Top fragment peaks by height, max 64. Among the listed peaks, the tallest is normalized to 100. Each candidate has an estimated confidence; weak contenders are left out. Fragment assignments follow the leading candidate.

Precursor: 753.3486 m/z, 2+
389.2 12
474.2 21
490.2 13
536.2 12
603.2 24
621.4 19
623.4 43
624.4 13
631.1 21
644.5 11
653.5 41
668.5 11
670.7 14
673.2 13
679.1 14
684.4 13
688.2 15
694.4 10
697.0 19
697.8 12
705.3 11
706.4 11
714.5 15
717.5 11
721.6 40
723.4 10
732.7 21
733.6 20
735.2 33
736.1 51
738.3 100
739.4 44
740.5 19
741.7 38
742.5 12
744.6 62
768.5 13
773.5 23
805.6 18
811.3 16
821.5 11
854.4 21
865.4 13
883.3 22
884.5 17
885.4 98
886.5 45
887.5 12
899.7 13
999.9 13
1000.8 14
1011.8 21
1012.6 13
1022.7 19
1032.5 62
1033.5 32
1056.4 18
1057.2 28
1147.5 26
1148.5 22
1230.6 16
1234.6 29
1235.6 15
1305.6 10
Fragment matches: y3 389.2, b5 474.2, y4 536.2, b6-H2O 603.2, b6 621.4, y5 623.4, y5 isotope 624.4, y11++ 653.5, y12++ 697.0, y6 738.3, y6 isotope 739.4, p-H2O++ 744.6, b7 768.5, b8-H2O 865.4, b8 883.3, y7 885.4, y7 isotope 886.5, y8 1032.5, y8 isotope 1033.5, y9 1147.5, y9 isotope 1148.5, b11 1230.6, y10 1234.6, y10 isotope 1235.6, y11 1305.6
Best hit: LSASDFFDSM(+15.99)ITR (confidence 0.99)
Chemical formula: C65H100N16O23S
Mass error: -2.8 ppm
Matched intensity: 54%
Bond coverage: 11 of 12
Organism: Butyrivibrio fibrisolvens
Neutral mass: 1504.683 Da
Order not fixed by the main ion series: T12-R13

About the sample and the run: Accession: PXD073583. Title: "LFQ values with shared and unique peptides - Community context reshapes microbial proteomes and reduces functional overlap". The peptides result from digestion with trypsin. Fragmentation = CID. Fragment m/z values are accurate only to about 0.5.